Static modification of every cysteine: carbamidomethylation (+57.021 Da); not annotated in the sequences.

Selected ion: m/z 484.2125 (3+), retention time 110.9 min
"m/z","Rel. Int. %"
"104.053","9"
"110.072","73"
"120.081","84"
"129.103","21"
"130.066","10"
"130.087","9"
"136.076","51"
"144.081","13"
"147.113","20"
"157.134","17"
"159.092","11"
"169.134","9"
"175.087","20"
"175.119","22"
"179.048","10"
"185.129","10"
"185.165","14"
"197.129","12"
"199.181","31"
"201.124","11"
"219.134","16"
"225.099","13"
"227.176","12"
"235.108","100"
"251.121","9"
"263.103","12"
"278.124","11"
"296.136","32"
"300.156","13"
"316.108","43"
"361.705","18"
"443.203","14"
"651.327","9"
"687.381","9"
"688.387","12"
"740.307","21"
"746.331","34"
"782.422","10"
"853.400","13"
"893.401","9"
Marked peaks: 179.048 = y1, 316.108 = y2, 746.331 = y6, 893.401 = y7, 263.103 = b2, 235.108 = a2, 225.099 = internal SH, 278.124 = internal ASH-H2O, 296.136 = internal ASH, 443.203 = internal FASH, 110.072 = imm H, 120.081 = imm F, 136.076 = imm Y
Proposed peptide: DFASHFPAYVHC
Probability: 75%
Observed mass: 1449.616 Da

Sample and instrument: The sample: organism: Gallus gallus; fraction: high-pH fraction 7. The sample was digested using trypsin. The mass spectrometer used was Q Exactive, with HCD as the fragmentation method.